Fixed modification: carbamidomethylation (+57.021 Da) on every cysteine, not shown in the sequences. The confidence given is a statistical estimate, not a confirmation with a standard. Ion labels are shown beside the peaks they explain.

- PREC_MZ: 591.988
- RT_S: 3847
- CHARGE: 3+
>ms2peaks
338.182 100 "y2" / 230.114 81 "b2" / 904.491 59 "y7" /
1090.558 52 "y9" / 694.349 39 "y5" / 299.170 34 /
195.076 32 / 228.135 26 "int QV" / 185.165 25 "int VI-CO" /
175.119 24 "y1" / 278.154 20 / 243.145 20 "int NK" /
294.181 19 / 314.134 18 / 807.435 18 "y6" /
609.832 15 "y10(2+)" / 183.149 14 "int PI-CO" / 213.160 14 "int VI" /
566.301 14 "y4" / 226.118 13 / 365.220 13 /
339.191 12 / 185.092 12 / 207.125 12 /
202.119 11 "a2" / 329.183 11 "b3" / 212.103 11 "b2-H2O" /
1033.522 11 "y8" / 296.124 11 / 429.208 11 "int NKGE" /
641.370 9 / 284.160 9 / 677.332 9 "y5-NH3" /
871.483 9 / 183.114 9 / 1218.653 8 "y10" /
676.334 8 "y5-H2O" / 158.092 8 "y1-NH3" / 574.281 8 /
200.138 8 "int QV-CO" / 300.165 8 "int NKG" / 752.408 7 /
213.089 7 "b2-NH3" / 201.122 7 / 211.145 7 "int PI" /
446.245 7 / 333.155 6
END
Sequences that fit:
1. TQVINKGEPIQLDYR 0.99
Modifications: none; Chemical formula: C78H128N22O25; Calculated mass: 1772.9421 Da; Share of listed intensity explained: 70%; Bond coverage: 11 of 14; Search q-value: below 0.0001; Protein: ABC-type transporter, auxilary periplasmic component involved in toluene tolerance (ttg2D, Q1LI99); Residues the ladder does not order: T1-Q2, I4-N5, L12-D13

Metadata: Taxonomy: Cupriavidus metallidurans CH34. Sample conditions: medium: Tris-buffered mineral salt medium with sodium gluconate. Digestion enzyme: trypsin. Fragmentation: HCD; instrument: Orbitrap Exploris 480.